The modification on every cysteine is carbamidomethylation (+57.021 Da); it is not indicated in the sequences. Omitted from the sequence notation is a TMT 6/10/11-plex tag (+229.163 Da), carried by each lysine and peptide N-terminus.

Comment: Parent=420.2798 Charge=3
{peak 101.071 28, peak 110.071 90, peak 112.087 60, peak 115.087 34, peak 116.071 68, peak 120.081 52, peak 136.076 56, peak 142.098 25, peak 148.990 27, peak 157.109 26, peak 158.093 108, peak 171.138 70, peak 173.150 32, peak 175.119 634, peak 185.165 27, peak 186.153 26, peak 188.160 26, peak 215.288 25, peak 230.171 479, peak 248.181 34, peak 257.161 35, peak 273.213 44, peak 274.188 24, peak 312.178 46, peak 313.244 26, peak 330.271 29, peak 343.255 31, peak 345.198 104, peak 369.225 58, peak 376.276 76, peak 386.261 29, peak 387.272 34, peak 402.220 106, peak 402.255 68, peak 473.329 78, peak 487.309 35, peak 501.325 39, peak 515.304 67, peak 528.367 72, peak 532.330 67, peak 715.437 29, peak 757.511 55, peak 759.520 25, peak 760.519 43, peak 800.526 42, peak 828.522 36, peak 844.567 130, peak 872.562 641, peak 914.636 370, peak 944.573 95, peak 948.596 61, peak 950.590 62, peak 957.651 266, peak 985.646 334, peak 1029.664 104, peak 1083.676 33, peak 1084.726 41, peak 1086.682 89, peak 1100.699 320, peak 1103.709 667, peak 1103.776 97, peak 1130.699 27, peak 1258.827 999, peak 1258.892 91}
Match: DGLKLVR
Certainty: 99%
Chemical formula: C51[13C]8H105N13[15N]2O14 | Precursor mass error: +0.1 ppm | Share of listed intensity explained: 58% | Bond coverage: 6 of 6 | Order taken from the database: none
Peaks accounted for: 175.119: y1; 274.188: y2; 387.272: y3; 914.636: y6; 345.198: b1; 402.220: b2; 515.304: b3; 872.562: b4; 985.646: b5; 157.109: y1-H2O; 158.093: y1-NH3; 257.161: y2-NH3; 487.309: a3; 844.567: a4; 957.651: a5; 1258.827: p; 112.087: R-NH3 immonium; 230.171: cleaved tag

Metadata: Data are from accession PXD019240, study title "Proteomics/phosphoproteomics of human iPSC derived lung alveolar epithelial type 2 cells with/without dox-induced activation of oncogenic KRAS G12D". Taxon: Homo sapiens. For digestion, trypsin was used. Run on Q Exactive HF-X. Fragments with a clear isotope pattern were recalculated as singly charged ions.